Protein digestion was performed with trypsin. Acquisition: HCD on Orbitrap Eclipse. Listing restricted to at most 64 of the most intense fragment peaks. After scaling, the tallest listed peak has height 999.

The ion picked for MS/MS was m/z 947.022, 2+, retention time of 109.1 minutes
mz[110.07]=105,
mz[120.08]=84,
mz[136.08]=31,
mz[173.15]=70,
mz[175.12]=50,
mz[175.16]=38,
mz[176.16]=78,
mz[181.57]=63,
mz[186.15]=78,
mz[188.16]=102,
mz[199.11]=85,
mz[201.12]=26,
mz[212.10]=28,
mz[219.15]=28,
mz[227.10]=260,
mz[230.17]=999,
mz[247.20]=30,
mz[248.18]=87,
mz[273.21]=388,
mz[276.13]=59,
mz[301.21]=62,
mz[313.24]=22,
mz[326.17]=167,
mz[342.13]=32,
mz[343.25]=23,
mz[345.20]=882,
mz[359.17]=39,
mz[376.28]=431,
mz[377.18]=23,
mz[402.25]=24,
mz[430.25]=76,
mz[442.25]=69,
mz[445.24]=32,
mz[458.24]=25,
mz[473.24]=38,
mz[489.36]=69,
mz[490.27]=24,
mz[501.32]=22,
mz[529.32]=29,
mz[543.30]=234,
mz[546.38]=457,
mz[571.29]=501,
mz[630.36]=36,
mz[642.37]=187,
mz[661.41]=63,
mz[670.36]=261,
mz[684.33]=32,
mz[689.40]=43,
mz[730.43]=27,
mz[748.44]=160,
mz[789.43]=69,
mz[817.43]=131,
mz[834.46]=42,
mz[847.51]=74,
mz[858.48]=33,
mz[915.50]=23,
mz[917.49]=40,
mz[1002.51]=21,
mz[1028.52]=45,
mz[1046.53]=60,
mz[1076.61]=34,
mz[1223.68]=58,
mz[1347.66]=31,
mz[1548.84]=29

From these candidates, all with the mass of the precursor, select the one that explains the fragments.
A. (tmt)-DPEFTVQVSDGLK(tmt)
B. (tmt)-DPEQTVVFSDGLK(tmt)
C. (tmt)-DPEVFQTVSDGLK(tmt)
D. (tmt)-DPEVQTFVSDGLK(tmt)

Choice C ((tmt)-DPEVFQTVSDGLK(tmt)). The counts of b and y ions that match are 12 for A, 10 for B, 16 for C and 14 for D.

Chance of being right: 99%
Identified fragments:
120.08 Imm-F
199.11 internal-PE-28
201.12 internal-TV
227.10 internal-PE
230.17 cleaved tag
276.13 internal-FQ
326.17 internal-PEV
345.20 b1
359.17 internal-FQT-18
376.28 y1
377.18 internal-FQT
442.25 b2
473.24 internal-PEVF
489.36 y2
543.30 a3
546.38 y3
571.29 b3
642.37 a4
661.41 y4
670.36 b4
730.43 y5-18
748.44 y5
789.43 a5
817.43 b5
847.51 y6
1028.52 b7-18
1046.53 b7
1076.61 y8
1223.68 y9
1347.66 b10
1548.84 y12